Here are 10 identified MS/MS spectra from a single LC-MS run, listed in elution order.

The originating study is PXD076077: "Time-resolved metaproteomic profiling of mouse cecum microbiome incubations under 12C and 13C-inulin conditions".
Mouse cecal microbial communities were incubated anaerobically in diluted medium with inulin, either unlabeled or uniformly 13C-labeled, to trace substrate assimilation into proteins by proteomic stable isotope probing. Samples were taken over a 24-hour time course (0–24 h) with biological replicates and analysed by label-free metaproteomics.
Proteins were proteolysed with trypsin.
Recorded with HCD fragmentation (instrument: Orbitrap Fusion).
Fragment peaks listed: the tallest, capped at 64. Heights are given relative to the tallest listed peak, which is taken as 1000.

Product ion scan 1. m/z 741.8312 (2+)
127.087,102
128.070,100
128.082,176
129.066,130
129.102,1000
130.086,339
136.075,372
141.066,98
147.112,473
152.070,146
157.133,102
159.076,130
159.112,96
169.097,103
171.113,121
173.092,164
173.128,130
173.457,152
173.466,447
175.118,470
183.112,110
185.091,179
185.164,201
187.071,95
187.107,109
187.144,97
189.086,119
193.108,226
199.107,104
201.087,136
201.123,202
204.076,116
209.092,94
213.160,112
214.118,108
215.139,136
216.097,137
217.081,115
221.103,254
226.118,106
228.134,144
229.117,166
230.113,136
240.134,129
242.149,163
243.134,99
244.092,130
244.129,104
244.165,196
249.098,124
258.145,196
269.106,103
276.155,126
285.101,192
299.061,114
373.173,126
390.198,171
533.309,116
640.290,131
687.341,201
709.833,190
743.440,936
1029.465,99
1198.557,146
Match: HM[Oxidation]LDTTQSYNEK 0.90
Bonds covered: 5 of 11
Neutral mass: 1481.648 Da
Peak labels: 129.102 [y1-H2O+], 130.086 [y1-NH3+], 136.075 [imm. Y], 147.112 [y1+], 221.103 [b2-CH4SO+], 258.145 [y2-H2O+], 276.155 [y2+], 285.101 [b2+], 373.173 [y3-NH3+], 390.198 [y3+], 640.290 [y5+], 709.833 [parent-CH4SO++], 1029.465 [b9-CH4SO+], 1198.557 [y10+]

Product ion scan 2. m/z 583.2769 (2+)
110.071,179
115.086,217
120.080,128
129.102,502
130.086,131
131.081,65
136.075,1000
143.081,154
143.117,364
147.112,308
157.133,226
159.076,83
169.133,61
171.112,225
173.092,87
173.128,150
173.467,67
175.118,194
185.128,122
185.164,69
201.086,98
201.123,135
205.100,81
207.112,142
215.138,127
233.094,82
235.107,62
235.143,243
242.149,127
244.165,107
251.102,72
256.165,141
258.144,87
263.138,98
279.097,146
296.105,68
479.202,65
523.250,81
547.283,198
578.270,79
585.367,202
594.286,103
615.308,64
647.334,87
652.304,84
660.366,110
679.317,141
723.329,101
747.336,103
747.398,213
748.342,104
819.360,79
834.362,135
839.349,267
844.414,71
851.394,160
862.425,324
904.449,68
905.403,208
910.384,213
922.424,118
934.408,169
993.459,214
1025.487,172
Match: AALAC[Carbamidomethyl]TVC[Carbamidomethyl]GSR 0.90
Bonds covered: 7 of 10
Neutral mass: 1164.539 Da
Peak labels: 115.086 [a2+], 143.081 [b2+], 175.118 [y1+], 256.165 [b3+], 479.202 [y4+], 578.270 [y5+], 679.317 [y6+], 839.349 [y7+], 910.384 [y8+]

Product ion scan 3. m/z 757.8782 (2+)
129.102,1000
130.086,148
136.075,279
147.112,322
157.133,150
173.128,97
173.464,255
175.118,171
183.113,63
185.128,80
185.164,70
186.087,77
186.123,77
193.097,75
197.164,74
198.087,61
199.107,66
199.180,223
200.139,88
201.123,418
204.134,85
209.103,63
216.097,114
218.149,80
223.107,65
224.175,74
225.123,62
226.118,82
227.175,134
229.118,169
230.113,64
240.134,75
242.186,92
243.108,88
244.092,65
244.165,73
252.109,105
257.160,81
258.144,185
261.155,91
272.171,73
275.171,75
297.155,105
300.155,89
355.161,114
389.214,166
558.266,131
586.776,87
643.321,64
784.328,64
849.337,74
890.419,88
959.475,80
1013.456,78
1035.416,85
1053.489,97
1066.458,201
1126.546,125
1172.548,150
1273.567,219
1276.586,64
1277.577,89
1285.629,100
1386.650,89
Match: KLGYYDESGINQK 0.99
Bonds covered: 8 of 12
Neutral mass: 1513.742 Da
Peak labels: 129.102 [y1-H2O+], 130.086 [y1-NH3+], 136.075 [imm. Y], 147.112 [y1+], 224.175 [b2-H2O+], 242.186 [b2+], 257.160 [y2-H2O+], 258.144 [y2-NH3+], 275.171 [y2+], 389.214 [y3+], 890.419 [y8+], 1013.456 [b9+], 1053.489 [y9+], 1126.546 [b10+], 1273.567 [y11+], 1386.650 [y12+]

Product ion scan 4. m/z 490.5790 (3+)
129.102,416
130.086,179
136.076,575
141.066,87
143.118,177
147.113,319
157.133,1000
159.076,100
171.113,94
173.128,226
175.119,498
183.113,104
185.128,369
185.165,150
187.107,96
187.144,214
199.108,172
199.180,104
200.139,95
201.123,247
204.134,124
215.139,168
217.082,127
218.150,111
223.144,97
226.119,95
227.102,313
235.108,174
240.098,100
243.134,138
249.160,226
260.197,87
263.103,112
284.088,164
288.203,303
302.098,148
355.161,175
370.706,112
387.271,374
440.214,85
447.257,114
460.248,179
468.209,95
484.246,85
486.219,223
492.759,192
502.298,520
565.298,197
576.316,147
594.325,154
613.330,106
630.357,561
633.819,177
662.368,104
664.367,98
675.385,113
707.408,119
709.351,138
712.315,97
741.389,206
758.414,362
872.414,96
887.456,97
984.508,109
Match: ALEGDPEQQDVIR 0.99
Bonds covered: 9 of 12
Neutral mass: 1468.715 Da
Peak labels: 157.133 [a2+], 175.119 [y1+], 185.128 [b2+], 199.108 [internal PE-CO], 215.139 [internal LE-CO], 227.102 [internal PE], 243.134 [internal LE], 284.088 [internal EGD-H2O], 288.203 [y2+], 302.098 [internal EGD], 355.161 [internal PEQ], 370.706 [y6-H2O++], 387.271 [y3+], 468.209 [b5-H2O+], 484.246 [y8-NH3++], 486.219 [b5+], 492.759 [y8++], 502.298 [y4+], 613.330 [y5-NH3+], 630.357 [y5+], 712.315 [b7+], 741.389 [y6-NH3+], 758.414 [y6+], 887.456 [y7+], 984.508 [y8+]

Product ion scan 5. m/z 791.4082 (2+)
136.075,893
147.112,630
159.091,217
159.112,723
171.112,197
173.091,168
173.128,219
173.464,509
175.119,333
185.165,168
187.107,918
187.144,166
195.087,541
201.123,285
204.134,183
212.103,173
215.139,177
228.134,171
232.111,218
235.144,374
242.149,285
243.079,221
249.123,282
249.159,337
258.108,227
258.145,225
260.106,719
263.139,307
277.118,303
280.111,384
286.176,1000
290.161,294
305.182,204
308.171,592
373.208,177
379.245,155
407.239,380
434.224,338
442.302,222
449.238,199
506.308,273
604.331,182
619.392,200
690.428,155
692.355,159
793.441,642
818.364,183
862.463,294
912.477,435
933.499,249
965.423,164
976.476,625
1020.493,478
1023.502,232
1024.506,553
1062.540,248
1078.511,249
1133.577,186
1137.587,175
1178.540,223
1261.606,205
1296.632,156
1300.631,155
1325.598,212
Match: SVVYLGNNSTLTADK 0.90
Bonds covered: 6 of 14
Neutral mass: 1580.802 Da
Peak labels: 136.075 [imm. Y], 147.112 [y1+], 159.112 [a2+], 187.107 [b2+], 286.176 [b3+], 434.224 [y4+], 449.238 [b4+], 1020.493 [y10+], 1133.577 [y11+], 1296.632 [y12+]

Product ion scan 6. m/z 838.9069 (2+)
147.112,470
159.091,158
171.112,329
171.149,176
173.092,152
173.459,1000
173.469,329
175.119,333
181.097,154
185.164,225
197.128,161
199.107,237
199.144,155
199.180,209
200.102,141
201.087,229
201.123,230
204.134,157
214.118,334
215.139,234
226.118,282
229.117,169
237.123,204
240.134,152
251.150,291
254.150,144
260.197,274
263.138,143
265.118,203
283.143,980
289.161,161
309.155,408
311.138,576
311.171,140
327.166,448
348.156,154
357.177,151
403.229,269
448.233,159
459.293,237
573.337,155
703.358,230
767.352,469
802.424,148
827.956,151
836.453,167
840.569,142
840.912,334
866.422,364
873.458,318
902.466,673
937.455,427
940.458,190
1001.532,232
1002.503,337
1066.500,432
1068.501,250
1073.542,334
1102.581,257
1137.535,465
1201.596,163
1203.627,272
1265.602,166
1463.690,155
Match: VNPTQAEAVTM[Oxidation]AC[Carbamidomethyl]LR 0.99
Bonds covered: 10 of 14
Neutral mass: 1675.799 Da
Peak labels: 175.119 [y1+], 214.118 [b2+], 311.171 [b3+], 448.233 [y3+], 703.358 [y6-CH4SO+], 767.352 [y6+], 802.424 [y7-CH4SO+], 866.422 [y7+], 873.458 [y8-CH4SO+], 937.455 [y8+], 1002.503 [y9-CH4SO+], 1066.500 [y9+], 1073.542 [y10-CH4SO+], 1137.535 [y10+], 1201.596 [y11-CH4SO+], 1265.602 [y11+], 1463.690 [y13+]

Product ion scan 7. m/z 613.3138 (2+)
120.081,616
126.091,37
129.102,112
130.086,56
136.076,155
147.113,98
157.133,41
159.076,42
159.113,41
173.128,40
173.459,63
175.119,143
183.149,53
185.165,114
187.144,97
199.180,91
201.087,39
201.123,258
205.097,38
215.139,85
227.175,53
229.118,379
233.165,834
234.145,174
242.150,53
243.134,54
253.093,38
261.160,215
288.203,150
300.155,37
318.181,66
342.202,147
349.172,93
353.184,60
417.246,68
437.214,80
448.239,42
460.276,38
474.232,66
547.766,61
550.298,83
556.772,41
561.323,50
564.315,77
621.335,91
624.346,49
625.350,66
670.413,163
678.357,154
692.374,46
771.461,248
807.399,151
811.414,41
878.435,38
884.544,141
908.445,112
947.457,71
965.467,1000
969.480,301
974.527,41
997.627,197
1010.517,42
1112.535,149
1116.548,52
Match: LFGTENFEIR 0.99
Bonds covered: 9 of 9
Neutral mass: 1224.613 Da
Peak labels: 120.081 [imm. F], 159.076 [internal GT], 175.119 [y1+], 205.097 [internal FG], 215.139 [internal EI-CO], 233.165 [a2+], 243.134 [internal EI], 261.160 [b2+], 288.203 [y2+], 318.181 [b3+], 417.246 [y3+], 474.232 [y8-H2O++], 547.766 [y9-H2O++], 556.772 [y9++], 564.315 [y4+], 678.357 [y5+], 807.399 [y6+], 908.445 [y7+], 947.457 [y8-H2O+], 965.467 [y8+], 1112.535 [y9+]

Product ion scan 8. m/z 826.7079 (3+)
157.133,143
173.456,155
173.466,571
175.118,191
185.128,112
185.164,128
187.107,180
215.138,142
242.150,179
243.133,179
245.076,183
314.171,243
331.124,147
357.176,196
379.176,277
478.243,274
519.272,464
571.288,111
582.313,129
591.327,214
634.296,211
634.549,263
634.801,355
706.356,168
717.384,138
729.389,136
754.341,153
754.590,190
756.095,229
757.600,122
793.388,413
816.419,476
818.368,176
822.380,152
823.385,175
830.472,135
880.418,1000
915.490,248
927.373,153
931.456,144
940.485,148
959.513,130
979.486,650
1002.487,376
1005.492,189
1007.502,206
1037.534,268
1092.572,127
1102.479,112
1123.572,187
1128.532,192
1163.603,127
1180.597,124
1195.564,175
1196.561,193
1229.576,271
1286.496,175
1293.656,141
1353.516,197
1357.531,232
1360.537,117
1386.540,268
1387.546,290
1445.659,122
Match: AASNESFGYNTDEIVSSDIVGM[Oxidation]R 0.90
Bonds covered: 9 of 22
Neutral mass: 2477.102 Da
Peak labels: 175.118 [y1+], 331.124 [internal SNE], 379.176 [y3+], 478.243 [y4+], 591.327 [y5+], 706.356 [y6+], 729.389 [y7-CH4SO+], 793.388 [y7+], 816.419 [y8-CH4SO+], 880.418 [y8+], 915.490 [y9-CH4SO+], 979.486 [y9+], 1092.572 [y10+], 1386.540 [b13+], 1387.546 [b13+ M+1]

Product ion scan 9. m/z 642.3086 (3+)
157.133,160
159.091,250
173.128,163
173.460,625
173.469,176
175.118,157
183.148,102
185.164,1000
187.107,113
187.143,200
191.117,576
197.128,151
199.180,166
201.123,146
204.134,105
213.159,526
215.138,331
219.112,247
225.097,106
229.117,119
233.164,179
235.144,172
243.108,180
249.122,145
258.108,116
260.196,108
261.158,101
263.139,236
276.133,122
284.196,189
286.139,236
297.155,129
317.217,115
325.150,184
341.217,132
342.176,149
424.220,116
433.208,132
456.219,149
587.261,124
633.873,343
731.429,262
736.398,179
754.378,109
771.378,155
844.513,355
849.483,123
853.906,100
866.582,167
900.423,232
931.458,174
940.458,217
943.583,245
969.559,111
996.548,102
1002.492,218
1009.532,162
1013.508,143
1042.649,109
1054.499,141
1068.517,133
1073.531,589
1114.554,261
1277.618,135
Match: FAGAEATYTIEALMHDGK 0.99
Bonds covered: 10 of 17
Neutral mass: 1923.904 Da
Peak labels: 187.107 [y2-NH3+], 191.117 [a2+], 204.134 [y2+], 219.112 [b2+], 276.133 [b3+], 456.219 [y4+], 587.261 [y5+], 771.378 [y7+], 853.906 [y16++], 900.423 [y8+], 1013.508 [y9+], 1114.554 [y10+], 1277.618 [y11+]
Likely co-fragmented peptide: QNVVLATIEGLK, 2+, precursor 642.88. Ions: 243.108 [b2+], 260.196 [y2+], 317.217 [y3+], 342.176 [b3+], 731.429 [y7+], 844.513 [y8+], 943.583 [y9+], 1042.649 [y10+]

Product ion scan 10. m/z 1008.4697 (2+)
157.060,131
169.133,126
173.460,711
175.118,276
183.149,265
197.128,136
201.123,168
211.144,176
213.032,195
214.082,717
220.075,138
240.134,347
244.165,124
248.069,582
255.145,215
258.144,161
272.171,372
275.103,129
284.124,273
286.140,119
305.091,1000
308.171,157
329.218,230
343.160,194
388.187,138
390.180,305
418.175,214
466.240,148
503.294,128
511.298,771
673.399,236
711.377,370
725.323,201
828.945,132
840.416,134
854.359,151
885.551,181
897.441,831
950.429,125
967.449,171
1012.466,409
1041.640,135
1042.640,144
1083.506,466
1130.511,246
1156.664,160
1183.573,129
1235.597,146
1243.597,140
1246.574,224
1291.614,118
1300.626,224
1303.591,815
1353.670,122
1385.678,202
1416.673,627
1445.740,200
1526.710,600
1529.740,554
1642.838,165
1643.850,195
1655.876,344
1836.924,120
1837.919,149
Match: DGLGFPADLYLEGSDQYR 0.90
Bonds covered: 10 of 17
Neutral mass: 2014.925 Da
Peak labels: 175.118 [y1+], 258.144 [a3+], 286.140 [b3+], 343.160 [b4+], 466.240 [y3+], 725.323 [y6+], 854.359 [y7+], 950.429 [y8-NH3+], 967.449 [y8+], 1130.511 [y9+], 1243.597 [y10+], 1291.614 [b12+], 1526.710 [y13+]